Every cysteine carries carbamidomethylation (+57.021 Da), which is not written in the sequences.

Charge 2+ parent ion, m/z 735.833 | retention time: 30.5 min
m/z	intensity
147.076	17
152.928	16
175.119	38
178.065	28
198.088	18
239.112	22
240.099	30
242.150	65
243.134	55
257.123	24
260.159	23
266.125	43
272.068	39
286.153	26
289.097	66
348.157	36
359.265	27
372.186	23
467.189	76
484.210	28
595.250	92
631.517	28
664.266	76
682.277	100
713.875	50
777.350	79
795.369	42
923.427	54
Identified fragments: {"242.150": "y2-H2O", "243.134": "y2-NH3", "257.123": "internal QQ", "260.159": "y2", "266.125": "internal HQ", "289.097": "internal QC", "467.189": "b4", "595.250": "b5", "664.266": "b6-H2O", "682.277": "b6", "777.350": "b7-H2O", "795.369": "b7", "923.427": "b8"}
Best candidate: DDVHQSIQCQQL
Estimated confidence: 99%
Intensity explained: 65%
Backbone bonds with an ion: 6 of 11
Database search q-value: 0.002
Taxon: Madurella mycetomatis
Precursor neutral mass: 1469.651 Da
Cleavage: one end was not made by the enzyme

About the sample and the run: The analysed material came from Madurella mycetomatis. Sample details: strain: MM55; material: mycelia; treatment: iron limitation; time: 7 days; medium: iron-deplete yeast nitrogen base with glucose and glutamine, pH 6.5; extract: SDS lysate, FASP tryptic digest. Cleaved with trypsin. Acquisition details: instrument Q Exactive, fragmentation HCD.